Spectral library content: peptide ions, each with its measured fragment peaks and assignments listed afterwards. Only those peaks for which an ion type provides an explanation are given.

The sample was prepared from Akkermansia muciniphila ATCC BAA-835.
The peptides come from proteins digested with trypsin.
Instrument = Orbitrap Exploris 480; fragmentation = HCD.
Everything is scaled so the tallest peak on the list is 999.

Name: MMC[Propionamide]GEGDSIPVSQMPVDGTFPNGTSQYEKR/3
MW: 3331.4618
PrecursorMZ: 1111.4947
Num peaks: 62
104.053 64 imm. M
120.081 21 imm. F
169.133 47 internal PV-CO
175.119 76 y1
197.128 33 internal PV
216.098 33 internal SQ
232.075 39 internal C[Propionamide]G
235.093 137 a2
263.088 65 b2
284.160 25 internal PVS
303.214 70 y2
306.095 30 internal MC[Propionamide]
312.156 30 internal PVD
361.118 126 internal C[Propionamide]GE
389.131 41 internal EGDS
409.140 28 a3
412.220 113 internal PVSQ
418.141 30 internal C[Propionamide]GEG
432.256 29 y3
437.135 141 b3
492.157 55 internal MC[Propionamide]GE
494.156 23 b4
543.259 175 internal PVSQM
581.286 21 y10-H2O++
581.779 25 y10-NH3++
590.291 229 y10++
595.205 22 a5
595.322 40 y4
623.197 58 b5
663.825 83 y11++
742.860 84 y13++
795.249 56 b7
800.376 51 y14++
810.410 56 y6
864.279 88 b8-H2O
882.280 60 b8
889.433 23 y16-H2O++
889.927 44 y16-NH3++
898.436 291 y16++
963.956 101 y17++
968.489 61 y8
977.350 110 b9-H2O
995.358 98 b9
1027.984 25 y18++
1071.504 150 y19++
1082.526 38 y9
1160.559 98 y21-H2O++
1169.565 999 y21++
1179.576 390 y10
1226.105 59 y22++
1269.626 82 y23++
1326.651 78 y11
1327.648 83 y11 M+1
1355.653 122 y25++
1420.180 31 y26++
1427.683 23 y12
1440.178 25 y27-NH3++
1448.686 105 y27++
1484.715 164 y13
1535.715 60 y28++
1599.738 50 y14
1795.866 119 y16
Reliability: fairly confident